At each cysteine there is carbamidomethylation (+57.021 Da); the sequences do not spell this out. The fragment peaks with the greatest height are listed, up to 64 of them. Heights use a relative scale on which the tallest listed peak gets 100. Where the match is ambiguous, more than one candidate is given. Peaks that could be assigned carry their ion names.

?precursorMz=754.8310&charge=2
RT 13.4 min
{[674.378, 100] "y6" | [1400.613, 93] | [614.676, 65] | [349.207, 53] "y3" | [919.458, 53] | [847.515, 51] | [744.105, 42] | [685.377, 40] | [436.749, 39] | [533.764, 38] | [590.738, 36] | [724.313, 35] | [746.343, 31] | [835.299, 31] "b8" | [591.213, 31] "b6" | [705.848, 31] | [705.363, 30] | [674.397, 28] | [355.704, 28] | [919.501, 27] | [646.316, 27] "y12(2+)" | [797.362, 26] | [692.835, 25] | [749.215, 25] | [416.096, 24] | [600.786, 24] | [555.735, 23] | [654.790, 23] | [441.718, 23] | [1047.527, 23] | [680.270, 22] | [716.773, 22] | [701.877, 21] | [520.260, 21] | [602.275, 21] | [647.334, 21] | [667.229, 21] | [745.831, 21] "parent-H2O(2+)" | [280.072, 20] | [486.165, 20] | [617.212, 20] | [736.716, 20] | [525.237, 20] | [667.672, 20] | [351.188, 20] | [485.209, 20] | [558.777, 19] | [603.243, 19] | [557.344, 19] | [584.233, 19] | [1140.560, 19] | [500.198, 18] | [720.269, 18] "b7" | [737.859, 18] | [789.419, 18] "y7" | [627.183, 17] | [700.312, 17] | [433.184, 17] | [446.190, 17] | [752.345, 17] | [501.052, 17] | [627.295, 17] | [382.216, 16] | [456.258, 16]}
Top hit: CGGTSQEDPVETTK - 90%
Molecular formula: C59H97N17O27S
Theoretical neutral mass: 1507.6461 Da
Matched intensity: 17%
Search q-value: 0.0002
Stretches of unproven order: C1-G2, G3-Q6, P9-E11, T12-K14

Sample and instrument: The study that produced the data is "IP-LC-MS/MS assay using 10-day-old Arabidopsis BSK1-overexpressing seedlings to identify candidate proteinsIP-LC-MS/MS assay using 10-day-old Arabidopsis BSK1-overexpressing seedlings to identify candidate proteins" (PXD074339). Source organism: Arabidopsis thaliana. Sample details: material: seedlings; time: 10 days; extract: anti-GFP immunoprecipitation. The proteins had been digested by trypsin. Recorded with CID fragmentation (instrument: timsTOF Pro).